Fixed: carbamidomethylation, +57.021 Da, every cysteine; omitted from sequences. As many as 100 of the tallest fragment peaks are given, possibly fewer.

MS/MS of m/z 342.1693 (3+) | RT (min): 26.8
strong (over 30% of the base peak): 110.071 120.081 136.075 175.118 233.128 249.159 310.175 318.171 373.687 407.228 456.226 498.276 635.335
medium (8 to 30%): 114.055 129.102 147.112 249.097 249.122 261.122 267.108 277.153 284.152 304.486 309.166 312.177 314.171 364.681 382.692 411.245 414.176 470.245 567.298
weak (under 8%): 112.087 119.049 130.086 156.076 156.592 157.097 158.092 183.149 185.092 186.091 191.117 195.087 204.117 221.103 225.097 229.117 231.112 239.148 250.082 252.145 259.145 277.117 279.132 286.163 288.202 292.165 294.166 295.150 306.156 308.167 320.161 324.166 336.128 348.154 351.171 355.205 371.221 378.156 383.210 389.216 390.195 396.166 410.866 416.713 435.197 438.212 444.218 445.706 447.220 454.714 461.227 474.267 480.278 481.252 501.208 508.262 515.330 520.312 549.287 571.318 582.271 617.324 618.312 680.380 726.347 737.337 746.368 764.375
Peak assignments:
mz,ion
175.118,y1
312.177,y2
156.592,y2 2+
411.245,y3
498.276,y4
635.335,y5
318.171,y5 2+
764.375,y6
382.692,y6 2+
456.226,y7 2+
304.486,y7 3+
114.055,b1
261.122,b2
158.092,y1-NH3
294.166,y2-H2O
295.150,y2-NH3
481.252,y4-NH3
617.324,y5-H2O
618.312,y5-NH3
309.166,y5-H2O 2+
746.368,y6-H2O
373.687,y6-H2O 2+
447.220,y7-H2O 2+
233.128,a2
225.097,int(HS)
249.097,int(EH-H2O)
249.122,int(FE-CO)
267.108,int(EH)
277.117,int(FE)
306.156,int(HSV-H2O)
324.166,int(HSV)
396.166,int(FEH-H2O)
414.176,int(FEH)
461.227,int(HSVH)
501.208,int(FEHS)
110.071,immonium H
112.087,immonium R-NH3
120.081,immonium F
Rank 1: (+42.01)-AFEHSVHR
Confidence: 99%
Alternatives: none
Mods: acetylation on the N-terminus
Error: -2.5 ppm
Bond coverage: 7 of 7
Protein's organism: Homo sapiens
Neutral mass: 1023.486 Da
Order not shown by the fragments: none

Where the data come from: Taxon: Homo sapiens. Enzymatic digestion was performed using trypsin. Fragmentation = HCD.